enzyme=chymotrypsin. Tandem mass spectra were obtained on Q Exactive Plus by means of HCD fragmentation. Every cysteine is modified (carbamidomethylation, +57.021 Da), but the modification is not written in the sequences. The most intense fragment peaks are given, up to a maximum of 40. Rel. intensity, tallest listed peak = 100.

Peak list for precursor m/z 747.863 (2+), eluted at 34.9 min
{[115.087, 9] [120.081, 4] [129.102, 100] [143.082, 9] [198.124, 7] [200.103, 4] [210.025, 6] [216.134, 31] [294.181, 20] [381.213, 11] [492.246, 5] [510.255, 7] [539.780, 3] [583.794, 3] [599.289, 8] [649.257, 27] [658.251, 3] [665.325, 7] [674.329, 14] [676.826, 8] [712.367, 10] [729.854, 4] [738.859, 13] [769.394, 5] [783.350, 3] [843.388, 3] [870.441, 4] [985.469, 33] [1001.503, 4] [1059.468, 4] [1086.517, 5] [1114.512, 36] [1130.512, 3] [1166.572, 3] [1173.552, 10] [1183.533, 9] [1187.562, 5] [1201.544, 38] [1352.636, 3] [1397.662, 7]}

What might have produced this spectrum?
1) AAGENRLGTDESKF | 99%

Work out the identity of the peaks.
115.09 a2; 120.08 immonium F; 143.08 b2; 198.12 int(SK-H2O); 200.10 b3; 216.13 int(SK); 294.18 y2; 381.21 y3; 492.25 y4-H2O; 510.26 y4; 583.79 y10++; 599.29 b6; 665.33 b13++; 676.83 y12++; 712.37 b7; 738.86 p-H2O++; 769.39 b8; 783.35 y7; 870.44 b9; 985.47 b10; 1086.52 a11; 1114.51 b11; 1166.57 y10; 1173.55 a12; 1183.53 b12-H2O; 1201.54 b12; 1352.64 y12

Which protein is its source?
Annexin A11 (ANXA11, P50995), residues 366 to 379.

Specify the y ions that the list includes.
y2, y3, y4, y7, y10 and y12.